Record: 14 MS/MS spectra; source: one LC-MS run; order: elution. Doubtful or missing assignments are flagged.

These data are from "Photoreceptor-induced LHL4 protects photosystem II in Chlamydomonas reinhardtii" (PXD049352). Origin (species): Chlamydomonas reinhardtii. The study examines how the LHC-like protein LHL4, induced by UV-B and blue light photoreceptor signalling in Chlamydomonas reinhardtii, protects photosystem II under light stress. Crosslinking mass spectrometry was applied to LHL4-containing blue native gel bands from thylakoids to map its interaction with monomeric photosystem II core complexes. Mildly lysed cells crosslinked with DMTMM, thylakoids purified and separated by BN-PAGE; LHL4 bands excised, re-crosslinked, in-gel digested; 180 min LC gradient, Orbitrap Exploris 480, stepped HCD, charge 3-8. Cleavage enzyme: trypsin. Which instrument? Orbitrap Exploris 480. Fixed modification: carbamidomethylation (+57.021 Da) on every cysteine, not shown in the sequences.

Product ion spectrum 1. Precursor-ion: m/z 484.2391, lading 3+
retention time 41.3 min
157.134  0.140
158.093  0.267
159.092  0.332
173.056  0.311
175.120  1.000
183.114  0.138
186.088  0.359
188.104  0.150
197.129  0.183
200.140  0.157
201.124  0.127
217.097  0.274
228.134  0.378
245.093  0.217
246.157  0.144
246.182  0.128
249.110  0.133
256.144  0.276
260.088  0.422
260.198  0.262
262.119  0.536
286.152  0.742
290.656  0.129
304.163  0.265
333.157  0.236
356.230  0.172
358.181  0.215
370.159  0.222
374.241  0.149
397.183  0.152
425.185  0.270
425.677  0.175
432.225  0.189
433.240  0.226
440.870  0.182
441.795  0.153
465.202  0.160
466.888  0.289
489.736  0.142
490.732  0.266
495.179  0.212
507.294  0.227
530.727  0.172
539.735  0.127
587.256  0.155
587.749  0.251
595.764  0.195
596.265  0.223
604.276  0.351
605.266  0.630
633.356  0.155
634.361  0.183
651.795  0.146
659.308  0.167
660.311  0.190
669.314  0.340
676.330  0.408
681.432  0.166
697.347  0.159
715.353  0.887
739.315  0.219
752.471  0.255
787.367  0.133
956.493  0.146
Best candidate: LKNDIQPWQER and an aluminium ion in place of three protons (+23.958 Da), position not fixed by the fragments - fairly high, 90%
Neutral mass: 1449.695 Da
Peaks accounted for: y1 175.12, y5 715.35, y2-H2O 286.15, y9²⁺ 605.27, y10²⁺ 669.31, Imm-W 159.09, y1-NH3 158.09, y2 304.16, y9-H2O²⁺ 596.27, y5²⁺ 358.18, internal ND(+23.96)IQ 495.18, y10-H2O²⁺ 660.31, y3 432.23, b3 356.23, y5-H2O 697.35, y7 956.49, y8-NH3²⁺ 539.74

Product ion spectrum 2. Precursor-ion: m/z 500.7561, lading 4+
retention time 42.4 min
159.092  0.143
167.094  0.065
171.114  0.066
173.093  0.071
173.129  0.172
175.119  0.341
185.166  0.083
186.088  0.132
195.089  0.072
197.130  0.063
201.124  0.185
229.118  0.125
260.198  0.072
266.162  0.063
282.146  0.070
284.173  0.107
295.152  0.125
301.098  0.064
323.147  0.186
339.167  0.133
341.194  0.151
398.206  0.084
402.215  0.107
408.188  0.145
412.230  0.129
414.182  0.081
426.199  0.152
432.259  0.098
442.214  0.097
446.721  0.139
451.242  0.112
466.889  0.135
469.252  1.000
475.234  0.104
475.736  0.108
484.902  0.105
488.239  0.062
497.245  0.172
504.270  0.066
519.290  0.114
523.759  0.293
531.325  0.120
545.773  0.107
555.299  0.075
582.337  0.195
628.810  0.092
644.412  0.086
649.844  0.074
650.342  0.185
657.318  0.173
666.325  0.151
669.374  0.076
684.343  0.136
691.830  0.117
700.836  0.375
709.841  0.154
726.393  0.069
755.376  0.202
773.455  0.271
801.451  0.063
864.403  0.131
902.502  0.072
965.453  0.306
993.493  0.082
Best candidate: M(+15.99)QAILE(-18.01)AHTPPSGSLGAGHK - low, 55%; M(+15.99)QAILEAHT(-18.01)PPSGSLGAGHK - very low, 10%; anything else - very low, 35%
Too few site-determining ions to place the modification firmly.
Neutral mass: 1998.995 Da
Peaks accounted for, taking the likeliest candidate: y5 469.25, b14-H2O²⁺ 700.84, b7 755.38, y6 582.34, internal GAGH 323.15, internal SL 201.12, b13-H2O²⁺ 657.32, b9²⁺ 497.25, internal SL-CO 173.13, b14²⁺ 709.84, internal PPSGS 426.20, b13²⁺ 666.33, y3 341.19, b8²⁺ 446.72, b6 684.34, internal PPSG 339.17, internal GAG 186.09, y4 412.23, y2 284.17, b10²⁺ 545.77, b4-H2O 442.21, b12-H2O²⁺ 628.81, y9-H2O²⁺ 398.21, b9 993.49, y7 669.37, b5-H2O 555.30, y14-H2O²⁺ 649.84, internal GH 195.09, internal PPS 282.15, y8 726.39, y11²⁺ 504.27, internal LG 171.11, internal GH-CO 167.09, y2-H2O 266.16, b9-H2O²⁺ 488.24

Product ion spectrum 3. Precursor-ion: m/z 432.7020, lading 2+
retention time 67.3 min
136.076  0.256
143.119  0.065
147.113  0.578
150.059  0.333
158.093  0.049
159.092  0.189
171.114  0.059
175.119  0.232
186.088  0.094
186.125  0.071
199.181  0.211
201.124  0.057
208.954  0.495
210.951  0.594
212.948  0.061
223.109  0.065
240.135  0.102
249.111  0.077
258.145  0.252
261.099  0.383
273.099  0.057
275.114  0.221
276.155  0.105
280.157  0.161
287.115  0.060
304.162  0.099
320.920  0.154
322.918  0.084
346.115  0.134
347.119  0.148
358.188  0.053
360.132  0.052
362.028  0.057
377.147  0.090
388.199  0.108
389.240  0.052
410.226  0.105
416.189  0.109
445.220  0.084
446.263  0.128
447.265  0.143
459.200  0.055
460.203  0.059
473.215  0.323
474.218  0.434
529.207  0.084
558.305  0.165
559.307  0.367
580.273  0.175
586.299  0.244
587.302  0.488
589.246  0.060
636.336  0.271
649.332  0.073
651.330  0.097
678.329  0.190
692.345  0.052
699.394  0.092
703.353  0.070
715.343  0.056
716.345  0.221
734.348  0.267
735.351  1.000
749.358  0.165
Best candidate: unknown
Neutral mass: 863.389 Da

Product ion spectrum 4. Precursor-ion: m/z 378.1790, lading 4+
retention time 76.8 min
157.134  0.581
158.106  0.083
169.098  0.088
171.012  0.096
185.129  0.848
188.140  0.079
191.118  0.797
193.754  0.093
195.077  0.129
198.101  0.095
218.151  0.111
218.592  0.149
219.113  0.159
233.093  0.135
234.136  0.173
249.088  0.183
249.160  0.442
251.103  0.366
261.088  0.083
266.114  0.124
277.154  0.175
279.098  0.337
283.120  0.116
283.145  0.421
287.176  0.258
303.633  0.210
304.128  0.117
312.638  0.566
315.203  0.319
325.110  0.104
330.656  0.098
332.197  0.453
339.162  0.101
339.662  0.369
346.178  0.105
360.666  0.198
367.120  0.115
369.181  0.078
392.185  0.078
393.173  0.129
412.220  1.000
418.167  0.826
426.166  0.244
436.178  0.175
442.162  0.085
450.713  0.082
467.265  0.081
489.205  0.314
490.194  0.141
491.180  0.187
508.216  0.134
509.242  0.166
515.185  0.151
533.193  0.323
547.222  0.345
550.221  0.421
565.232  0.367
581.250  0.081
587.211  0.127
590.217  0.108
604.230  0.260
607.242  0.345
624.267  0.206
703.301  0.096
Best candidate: unknown
Neutral mass: 1508.687 Da

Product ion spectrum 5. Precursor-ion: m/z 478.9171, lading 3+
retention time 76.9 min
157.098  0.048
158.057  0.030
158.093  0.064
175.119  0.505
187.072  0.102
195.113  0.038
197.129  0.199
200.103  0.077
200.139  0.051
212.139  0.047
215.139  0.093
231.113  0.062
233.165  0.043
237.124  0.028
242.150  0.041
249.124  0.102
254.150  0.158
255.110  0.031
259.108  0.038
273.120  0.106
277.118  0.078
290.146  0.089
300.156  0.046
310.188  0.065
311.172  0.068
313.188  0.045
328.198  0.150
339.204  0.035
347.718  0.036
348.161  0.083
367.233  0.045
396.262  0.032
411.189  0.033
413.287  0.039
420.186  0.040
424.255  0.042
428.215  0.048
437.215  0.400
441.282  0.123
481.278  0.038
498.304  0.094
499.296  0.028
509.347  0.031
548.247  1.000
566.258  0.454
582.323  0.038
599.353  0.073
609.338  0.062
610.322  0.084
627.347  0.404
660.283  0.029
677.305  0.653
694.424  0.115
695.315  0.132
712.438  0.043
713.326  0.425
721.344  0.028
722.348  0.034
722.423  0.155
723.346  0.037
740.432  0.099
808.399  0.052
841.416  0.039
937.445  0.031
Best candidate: KAQLGEIFE(-18.01)FDR - low, 60%; anything else - low, 40%
Neutral mass: 1433.729 Da
Peaks accounted for: y4 548.25, y5-H2O 677.31, y1 175.12, b6 627.35, y3 437.22, b7-H2O 722.42, b3 328.20, y5 695.32, b4 441.28, y2-NH3 273.12, internal GE 187.07, b7 740.43, b5 498.30, y2 290.15, b6-NH3 610.32, y5²⁺ 348.16, internal AQ 200.10, a6 599.35, b3-NH3 311.17, b3-H2O 310.19, y1-NH3 158.09, internal FE(-18.01)-CO 231.11, b6-H2O 609.34, y6 808.40, b2 200.14, internal QLGE 428.22, b4-H2O²⁺ 212.14, internal LGE 300.16, internal AQL 313.19, a7 712.44, b4-NH3 424.26, internal QL 242.15, y3-NH3 420.19, a4 413.29, b5-NH3 481.28, internal FE(-18.01) 259.11, y7 937.45

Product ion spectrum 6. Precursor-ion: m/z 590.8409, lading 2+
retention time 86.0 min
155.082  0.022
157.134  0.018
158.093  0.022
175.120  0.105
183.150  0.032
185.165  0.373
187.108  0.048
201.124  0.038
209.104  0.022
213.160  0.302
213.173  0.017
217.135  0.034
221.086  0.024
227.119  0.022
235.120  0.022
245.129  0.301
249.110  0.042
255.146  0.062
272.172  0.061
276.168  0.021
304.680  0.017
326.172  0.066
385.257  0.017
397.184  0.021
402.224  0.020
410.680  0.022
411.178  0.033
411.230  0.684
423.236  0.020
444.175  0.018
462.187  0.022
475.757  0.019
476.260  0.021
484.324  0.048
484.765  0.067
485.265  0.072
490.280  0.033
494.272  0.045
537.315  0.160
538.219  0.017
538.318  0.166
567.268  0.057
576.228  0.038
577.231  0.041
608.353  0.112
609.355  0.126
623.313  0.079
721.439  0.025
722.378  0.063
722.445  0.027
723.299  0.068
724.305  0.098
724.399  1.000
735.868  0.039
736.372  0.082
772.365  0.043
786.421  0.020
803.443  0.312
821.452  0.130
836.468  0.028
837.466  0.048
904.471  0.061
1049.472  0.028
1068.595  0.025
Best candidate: LVFPE(-18.01)EVLPR - low, 45%; LVFPEE(-18.01)VLPR - low, 45%
Too few site-determining ions to place the modification firmly.
Neutral mass: 1179.667 Da
Peaks accounted for, taking the likeliest candidate: y6 724.40, y7²⁺ 411.23, a2 185.17, y7-H2O 803.44, b2 213.16, internal FP 245.13, y7 821.45, y1 175.12, y8²⁺ 13C 485.27, y8²⁺ 484.77, y2-NH3 255.15, y2 272.17, y4 484.32, internal FP-CO 217.14, y1-NH3 158.09, y8-H2O²⁺ 13C 476.26, y7-H2O²⁺ 402.22, y8-H2O²⁺ 475.76, y3 385.26

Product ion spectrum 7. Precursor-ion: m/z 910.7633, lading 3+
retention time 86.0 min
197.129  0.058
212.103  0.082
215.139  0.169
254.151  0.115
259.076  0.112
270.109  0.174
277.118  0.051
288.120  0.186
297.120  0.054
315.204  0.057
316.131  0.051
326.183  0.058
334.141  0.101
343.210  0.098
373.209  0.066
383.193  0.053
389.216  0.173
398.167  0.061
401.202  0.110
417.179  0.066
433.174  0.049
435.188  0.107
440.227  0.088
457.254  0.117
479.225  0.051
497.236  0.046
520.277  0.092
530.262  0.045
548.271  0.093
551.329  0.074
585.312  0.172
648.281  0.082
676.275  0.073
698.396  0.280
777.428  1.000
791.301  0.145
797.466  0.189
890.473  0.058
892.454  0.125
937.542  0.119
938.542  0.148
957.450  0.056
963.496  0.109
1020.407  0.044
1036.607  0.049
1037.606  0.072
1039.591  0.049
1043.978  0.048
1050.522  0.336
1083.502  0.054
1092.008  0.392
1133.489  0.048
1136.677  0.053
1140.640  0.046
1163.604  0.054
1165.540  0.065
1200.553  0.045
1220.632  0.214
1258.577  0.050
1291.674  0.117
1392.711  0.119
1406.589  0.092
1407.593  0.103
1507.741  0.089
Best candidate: LTGEFPGDYGWDTAGLSADPETFKR - high, 99%
Modifications: none
Monoisotopic mass: 2729.2609 Da
Intensity explained: 64%
Neutral mass: 2729.268 Da
Peaks accounted for: y6 777.43, y20²⁺ 1092.01, y9 1050.52, y11 1220.63, internal TGE 288.12, internal PGD 270.11, y6²⁺ 389.22, b2 215.14, y7 892.45, y13 1392.71, y12 1291.67, b3-H2O 254.15, b4 401.20, y8 963.50, internal TGEF 435.19, internal GEF 334.14, b5 548.27, a5 520.28, y14 1507.74, y4 551.33, internal PGDYGW 676.28, internal FPGD 417.18, a4 373.21, y21²⁺ 1165.54, b2-H2O 197.13, y17²⁺ 957.45, y20-NH3²⁺ 1083.50, y10 1163.60, b4-H2O 383.19, internal GEF-H2O 316.13, internal EF 277.12, y23²⁺ 1258.58, internal PGDY 433.17, b5-H2O 530.26

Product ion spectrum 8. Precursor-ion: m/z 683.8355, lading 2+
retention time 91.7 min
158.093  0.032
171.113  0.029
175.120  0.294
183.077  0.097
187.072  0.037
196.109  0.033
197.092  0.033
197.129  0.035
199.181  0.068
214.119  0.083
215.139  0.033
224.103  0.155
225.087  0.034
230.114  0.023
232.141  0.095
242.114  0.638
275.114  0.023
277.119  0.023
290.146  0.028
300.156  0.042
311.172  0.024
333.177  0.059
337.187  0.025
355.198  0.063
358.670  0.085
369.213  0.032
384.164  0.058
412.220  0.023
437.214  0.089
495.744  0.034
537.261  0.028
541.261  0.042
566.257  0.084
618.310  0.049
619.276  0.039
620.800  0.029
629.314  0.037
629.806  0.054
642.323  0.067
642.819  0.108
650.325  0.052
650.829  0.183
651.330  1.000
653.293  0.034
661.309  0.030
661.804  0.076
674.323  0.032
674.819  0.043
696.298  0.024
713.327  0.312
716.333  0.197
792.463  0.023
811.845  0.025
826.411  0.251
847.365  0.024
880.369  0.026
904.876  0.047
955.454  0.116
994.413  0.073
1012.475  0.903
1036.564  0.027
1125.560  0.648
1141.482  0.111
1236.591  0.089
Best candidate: (+42.01)-AQLGEIFEFDR - fairly high, 85%; anything else - very low, 15%
Modifications: acetylation on the N-terminus
Monoisotopic mass: 1365.6565 Da
Intensity explained: 57%
Neutral mass: 1365.656 Da
Peaks accounted for: y8 1012.48, y9 1125.56, b2 242.11, y5 713.33, y1 175.12, y6 826.41, b2-H2O 224.10, y7 955.45, y10-NH3 1236.59, y3 437.21, y4 566.26, a2 214.12, b3 355.20, y10-H2O²⁺ 618.31, internal LGE 300.16, b5 541.26, internal GE 187.07, b2-NH3 225.09, y1-NH3 158.09, internal LG 171.11, y2 290.15, b3-H2O 337.19, y5-NH3 696.30, internal FE 277.12, b4 412.22

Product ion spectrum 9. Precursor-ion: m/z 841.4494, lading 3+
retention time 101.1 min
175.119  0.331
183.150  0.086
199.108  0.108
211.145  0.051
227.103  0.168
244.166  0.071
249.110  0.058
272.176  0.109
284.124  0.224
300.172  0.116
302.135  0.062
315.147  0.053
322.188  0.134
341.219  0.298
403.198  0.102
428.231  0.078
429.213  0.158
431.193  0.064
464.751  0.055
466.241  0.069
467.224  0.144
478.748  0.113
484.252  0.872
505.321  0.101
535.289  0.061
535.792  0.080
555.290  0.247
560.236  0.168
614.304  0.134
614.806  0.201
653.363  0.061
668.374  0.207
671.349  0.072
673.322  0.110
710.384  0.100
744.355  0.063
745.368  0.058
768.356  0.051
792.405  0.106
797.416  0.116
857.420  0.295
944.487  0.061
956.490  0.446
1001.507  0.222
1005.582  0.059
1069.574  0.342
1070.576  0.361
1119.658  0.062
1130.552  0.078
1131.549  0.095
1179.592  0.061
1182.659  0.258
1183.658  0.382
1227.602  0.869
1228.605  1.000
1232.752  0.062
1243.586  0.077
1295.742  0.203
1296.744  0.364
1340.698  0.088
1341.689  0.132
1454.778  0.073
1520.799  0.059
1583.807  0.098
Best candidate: (+26.02)-KGDLNVGM(+15.99)VLILPEGFELAPPDR - very low, 30%; anything else - medium, 70%
Neutral mass: 2521.326 Da
Peaks accounted for: y11 13C 1228.61, y4 484.25, y11 1227.60, b9 956.49, b10 13C 1070.58, b10 1069.57, y1 175.12, b8 857.42, b11 1182.66, y5 555.29, internal PEG 284.12, y9 1001.51, y6 668.37, b12 1295.74, y11²⁺ 13C 614.81, internal PEGFE 560.24, internal PE 227.10, b8²⁺ 429.21, y4-NH3 467.22, y11²⁺ 614.30, y7 797.42, b9²⁺ 478.75, internal PEGFEL 673.32, internal PE-CO 199.11, b7 710.38, y10 13C 1131.55, y12 1340.70, internal LP-CO 183.15, b10²⁺ 13C 535.79, y10 1130.55, y4-H2O 466.24, internal PEGF 431.19, b6 653.36, y8 944.49, b10²⁺ 535.29, internal LP 211.15

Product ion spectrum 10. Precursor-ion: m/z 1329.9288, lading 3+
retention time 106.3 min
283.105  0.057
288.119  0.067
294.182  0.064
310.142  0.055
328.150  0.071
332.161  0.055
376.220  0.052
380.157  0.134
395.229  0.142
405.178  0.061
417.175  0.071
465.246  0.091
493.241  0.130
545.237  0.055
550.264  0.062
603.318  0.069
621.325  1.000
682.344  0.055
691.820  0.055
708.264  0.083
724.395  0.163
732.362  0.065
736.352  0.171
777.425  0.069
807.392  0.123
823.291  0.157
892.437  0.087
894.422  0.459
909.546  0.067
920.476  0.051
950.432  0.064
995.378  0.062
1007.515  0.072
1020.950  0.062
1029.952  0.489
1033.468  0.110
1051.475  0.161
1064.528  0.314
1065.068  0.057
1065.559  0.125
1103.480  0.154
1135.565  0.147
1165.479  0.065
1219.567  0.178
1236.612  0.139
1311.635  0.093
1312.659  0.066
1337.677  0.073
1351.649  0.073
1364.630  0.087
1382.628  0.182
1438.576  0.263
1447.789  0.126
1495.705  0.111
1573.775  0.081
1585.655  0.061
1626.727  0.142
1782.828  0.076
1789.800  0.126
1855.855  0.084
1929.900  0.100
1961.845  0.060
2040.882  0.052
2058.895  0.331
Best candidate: FLGPFSEGDTPAYLTGEFPGDYGW(+31.99)DTAGLSADPETFK - fairly high, 85%; anything else - very low, 15%
Modifications: dioxidation on W24
Monoisotopic mass: 3986.7687 Da
Intensity explained: 69%
Neutral mass: 3986.765 Da
Peaks accounted for: y5 621.33, y19²⁺ 1029.95, y8 894.42, y19 2058.90, y10 1064.53, b13 1382.63, b12 1219.57, y6 736.35, b10 1051.48, y20²⁺ 1103.48, y11 1135.57, y3 395.23, y15 1626.73, y12 1236.61, y16 1789.80, y7 807.39, b14 1495.71, b10-H2O 1033.47, b18 1929.90, b13-H2O 1364.63, internal PGDYGW(+31.99) 708.26, b17 1782.83, y13 1351.65, y9 1007.52, internal FPGD 417.18, internal PET 328.15, y5-H2O 603.32, internal TGE 288.12, b9 950.43, y2 294.18, y19-H2O²⁺ 1020.95, y18 1961.85, internal PFS 332.16, internal PET-H2O 310.14, y19-H2O 2040.88

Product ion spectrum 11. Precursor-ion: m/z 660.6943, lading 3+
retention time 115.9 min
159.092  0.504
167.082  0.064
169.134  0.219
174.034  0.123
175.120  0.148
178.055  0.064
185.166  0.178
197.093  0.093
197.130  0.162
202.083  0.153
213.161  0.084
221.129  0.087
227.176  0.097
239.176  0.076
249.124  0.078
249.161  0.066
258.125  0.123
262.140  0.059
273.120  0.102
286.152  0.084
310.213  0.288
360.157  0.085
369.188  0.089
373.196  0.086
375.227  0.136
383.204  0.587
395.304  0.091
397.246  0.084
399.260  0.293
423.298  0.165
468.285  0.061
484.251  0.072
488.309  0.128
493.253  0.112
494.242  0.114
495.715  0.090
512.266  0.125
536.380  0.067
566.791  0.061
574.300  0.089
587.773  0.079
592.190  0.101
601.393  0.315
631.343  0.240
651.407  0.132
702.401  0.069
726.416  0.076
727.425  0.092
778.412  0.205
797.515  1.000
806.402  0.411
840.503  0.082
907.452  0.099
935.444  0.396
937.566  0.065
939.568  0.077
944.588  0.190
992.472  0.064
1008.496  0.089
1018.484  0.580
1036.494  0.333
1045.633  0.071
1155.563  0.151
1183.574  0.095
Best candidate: (+26.02)-RMPTFFETFPVLLLDK - medium, 65%; anything else - very low, 35%
Neutral mass: 1979.061 Da
Peaks accounted for: y7 797.52, b8-H2O 1018.48, b6 806.40, b7 935.44, b8 1036.49, y5 601.39, y7²⁺ 399.26, internal PVL 310.21, a6 778.41, y8 944.59, internal PVLL 423.30, a9 1155.56, y3 375.23, internal PVLLLD 651.41, y4 488.31, b4 512.27, a7 907.45, b9 1183.57, a8 1008.50, y9 1045.63, internal PVLLL 536.38, y2 262.14

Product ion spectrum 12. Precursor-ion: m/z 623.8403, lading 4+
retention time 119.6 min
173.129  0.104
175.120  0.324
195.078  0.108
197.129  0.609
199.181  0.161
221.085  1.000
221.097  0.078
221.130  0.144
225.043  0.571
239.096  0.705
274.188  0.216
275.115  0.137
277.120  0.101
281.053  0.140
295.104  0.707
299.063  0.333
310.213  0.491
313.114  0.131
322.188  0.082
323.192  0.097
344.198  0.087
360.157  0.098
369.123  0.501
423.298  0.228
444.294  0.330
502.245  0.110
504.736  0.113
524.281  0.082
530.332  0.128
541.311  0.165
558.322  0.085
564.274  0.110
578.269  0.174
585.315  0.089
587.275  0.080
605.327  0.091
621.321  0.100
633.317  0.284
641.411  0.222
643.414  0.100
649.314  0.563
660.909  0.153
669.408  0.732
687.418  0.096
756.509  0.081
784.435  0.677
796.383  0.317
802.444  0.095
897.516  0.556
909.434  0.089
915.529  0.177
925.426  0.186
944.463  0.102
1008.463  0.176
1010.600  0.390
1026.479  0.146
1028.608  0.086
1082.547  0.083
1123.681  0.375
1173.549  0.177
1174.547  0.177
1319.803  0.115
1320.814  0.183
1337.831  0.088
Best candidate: unidentified
Neutral mass: 2491.332 Da

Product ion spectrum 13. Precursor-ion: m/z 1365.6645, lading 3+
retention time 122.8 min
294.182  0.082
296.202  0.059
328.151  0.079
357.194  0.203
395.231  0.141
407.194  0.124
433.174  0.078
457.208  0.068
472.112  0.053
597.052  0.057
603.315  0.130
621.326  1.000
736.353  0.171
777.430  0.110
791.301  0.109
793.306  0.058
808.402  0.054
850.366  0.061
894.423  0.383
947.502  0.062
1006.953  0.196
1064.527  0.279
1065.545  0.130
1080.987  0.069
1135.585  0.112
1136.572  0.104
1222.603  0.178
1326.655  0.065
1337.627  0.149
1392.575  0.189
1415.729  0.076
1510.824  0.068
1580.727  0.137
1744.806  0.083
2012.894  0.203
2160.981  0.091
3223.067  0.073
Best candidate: WLGPYSENATPAYRLAKFPGDYGWDTAGLSADPETFK via the M+3 peak - low, 55%; anything else - low, 45%
Neutral mass: 4093.972 Da (M+3 peak)
Peaks accounted for: y5 621.33, y8 894.42, y10 1064.53, b3 357.19, y6 736.35, y3 395.23, y5-H2O 603.32, y2 294.18, internal PET 328.15, internal PGDY 433.17

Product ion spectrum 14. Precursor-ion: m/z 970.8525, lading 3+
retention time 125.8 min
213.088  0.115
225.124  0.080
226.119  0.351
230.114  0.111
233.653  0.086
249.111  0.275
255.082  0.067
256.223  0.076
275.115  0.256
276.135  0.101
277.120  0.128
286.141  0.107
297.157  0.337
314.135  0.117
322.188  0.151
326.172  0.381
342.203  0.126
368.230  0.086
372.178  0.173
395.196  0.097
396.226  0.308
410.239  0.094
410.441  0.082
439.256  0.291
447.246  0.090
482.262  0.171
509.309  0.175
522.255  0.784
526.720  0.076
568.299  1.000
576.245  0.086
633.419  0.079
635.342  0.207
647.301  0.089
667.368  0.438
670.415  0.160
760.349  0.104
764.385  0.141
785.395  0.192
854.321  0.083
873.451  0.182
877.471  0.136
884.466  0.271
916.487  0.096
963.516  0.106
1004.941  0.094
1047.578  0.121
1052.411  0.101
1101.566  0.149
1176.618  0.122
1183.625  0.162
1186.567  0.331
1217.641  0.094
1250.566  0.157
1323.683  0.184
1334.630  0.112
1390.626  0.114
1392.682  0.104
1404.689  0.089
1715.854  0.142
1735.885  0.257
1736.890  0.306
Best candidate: (+26.02)-AVEIEVPQAVLPDTVFEAVIELPYDK - fairly high, 90%
Modifications: an acetaldehyde adduct on the N-terminus
Monoisotopic mass: 2909.5314 Da
Intensity explained: 51%
Neutral mass: 2909.536 Da
Peaks accounted for: b5 568.30, y4 522.26, b6 667.37, b3 326.17, internal PQA 297.16, internal VPQA 396.23, y15 13C 1736.89, b4 439.26, y15 1735.89, y5 635.34, y11 1323.68, internal PQAVL 509.31, internal EIE 372.18, y6 764.39, y7 877.47, internal VEI 342.20, y10 1176.62, y9 1047.58, internal PDT 314.14, b9 963.52